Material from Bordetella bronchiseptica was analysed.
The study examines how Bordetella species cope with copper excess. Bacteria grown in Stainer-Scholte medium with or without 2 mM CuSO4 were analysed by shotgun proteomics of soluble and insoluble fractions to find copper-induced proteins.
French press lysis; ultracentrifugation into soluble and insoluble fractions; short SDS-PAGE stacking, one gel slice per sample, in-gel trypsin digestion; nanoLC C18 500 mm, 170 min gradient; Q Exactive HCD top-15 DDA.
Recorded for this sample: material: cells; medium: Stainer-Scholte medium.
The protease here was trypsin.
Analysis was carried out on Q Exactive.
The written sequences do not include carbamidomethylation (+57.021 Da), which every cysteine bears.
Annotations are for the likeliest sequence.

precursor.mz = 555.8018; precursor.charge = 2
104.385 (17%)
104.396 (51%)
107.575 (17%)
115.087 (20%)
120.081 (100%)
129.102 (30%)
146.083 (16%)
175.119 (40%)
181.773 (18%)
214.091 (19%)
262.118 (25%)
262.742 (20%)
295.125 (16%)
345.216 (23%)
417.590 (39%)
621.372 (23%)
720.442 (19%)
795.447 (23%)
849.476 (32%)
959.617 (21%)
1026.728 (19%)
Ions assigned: 175.119 [y1 +R], 621.372 [y5], 720.442 [y6 +V], 849.476 [y7 +E], 262.118 [b2 +FN], 120.081 [F immonium]
Leading candidate: FNEVFLVSR 99%
Chemical formula: C52H79N13O14
Mass error: +1.9 ppm
Cleavages seen: 4 of 8
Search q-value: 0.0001
Protein match: Lipid A biosynthesis (KDO)2-(Lauroyl)-lipid IVA acyltransferase (L490_5049, A0ABR4RF78)
Observed mass: 1109.589 Da